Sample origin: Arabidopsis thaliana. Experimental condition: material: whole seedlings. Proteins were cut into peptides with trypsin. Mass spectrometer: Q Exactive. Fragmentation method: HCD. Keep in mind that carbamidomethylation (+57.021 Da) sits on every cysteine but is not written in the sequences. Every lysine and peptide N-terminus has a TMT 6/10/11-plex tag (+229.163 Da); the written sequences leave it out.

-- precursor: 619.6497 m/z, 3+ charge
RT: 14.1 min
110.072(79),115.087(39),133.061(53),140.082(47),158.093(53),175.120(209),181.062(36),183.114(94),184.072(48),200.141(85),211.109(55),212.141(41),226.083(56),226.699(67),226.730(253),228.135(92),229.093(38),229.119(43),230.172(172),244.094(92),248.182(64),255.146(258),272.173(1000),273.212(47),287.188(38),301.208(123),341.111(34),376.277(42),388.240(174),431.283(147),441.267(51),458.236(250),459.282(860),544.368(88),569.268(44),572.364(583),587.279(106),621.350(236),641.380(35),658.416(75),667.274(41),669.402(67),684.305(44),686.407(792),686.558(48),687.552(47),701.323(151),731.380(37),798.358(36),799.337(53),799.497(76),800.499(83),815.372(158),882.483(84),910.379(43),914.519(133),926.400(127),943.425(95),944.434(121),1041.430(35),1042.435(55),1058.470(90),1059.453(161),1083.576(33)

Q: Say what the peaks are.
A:
ion	m/z
y1	175.120
y2	272.173
y4	458.236
y5	587.279
y6	701.323
y7	815.372
y8	943.425
y9	1058.470
b1	301.208
b2	388.240
b3	459.282
b4	572.364
b5	686.407
b6	799.497
b7	914.519
y1-NH3	158.093
y2-NH3	255.146
y5-H2O	569.268
y6-NH3	684.305
y8-NH3	926.400
y9-NH3	1041.430
b3-H2O	441.267
a1	273.212
a3	431.283
a4	544.368
a5	658.416
int LN-CO	200.141
int LN	228.135
int NN	229.093
int LD	229.119
int DQ	244.094
whole tag	230.172

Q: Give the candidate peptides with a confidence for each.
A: ASALNLDQNNEGEPR (0.90)

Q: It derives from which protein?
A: Beta-amylase 1, chloroplastic (BAM1, Q9LIR6), residues 494 to 508 (shared; other genes: 1).

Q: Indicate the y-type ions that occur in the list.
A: y1, y2, y4, y5, y6, y7, y8 and y9.

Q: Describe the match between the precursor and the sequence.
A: Computed m/z 619.6482, giving +2.5 ppm error.